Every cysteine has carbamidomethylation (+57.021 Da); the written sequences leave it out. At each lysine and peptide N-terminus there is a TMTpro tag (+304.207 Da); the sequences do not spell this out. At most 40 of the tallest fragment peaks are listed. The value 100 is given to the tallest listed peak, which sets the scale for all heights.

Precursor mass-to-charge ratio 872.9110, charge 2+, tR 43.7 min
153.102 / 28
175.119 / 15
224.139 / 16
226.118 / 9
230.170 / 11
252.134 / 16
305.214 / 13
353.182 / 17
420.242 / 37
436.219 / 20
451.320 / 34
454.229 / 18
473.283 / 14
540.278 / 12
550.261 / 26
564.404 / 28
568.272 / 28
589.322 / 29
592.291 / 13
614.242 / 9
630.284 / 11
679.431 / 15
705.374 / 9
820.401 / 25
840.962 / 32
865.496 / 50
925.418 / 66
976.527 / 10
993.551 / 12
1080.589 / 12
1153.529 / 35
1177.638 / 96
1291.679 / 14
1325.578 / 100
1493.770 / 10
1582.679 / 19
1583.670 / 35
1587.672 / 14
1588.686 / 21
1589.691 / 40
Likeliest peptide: N[Deamidated]GDIDYCELNAR
Confidence in the match: 0.99
Elemental formula: C66[13C]7H114N18[15N]2O27S; Theoretical neutral mass: 1743.8059 Da; Error: +0.9 ppm; Bond coverage: 6 of 11; Measured neutral mass: 1743.807 Da
Peak annotations:
175.119	y1
305.214	intact tag
420.242	b1
473.283	y4
592.291	b3
705.374	b4
820.401	b5
925.418	y7
1153.529	y9
1325.578	y11

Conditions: Sample source (organism): Mus musculus. Conditions of this sample: extract: streptavidin-enriched biotinylated proteins; fraction: fraction 1. The protease here was trypsin. Tandem mass spectra were obtained by HCD.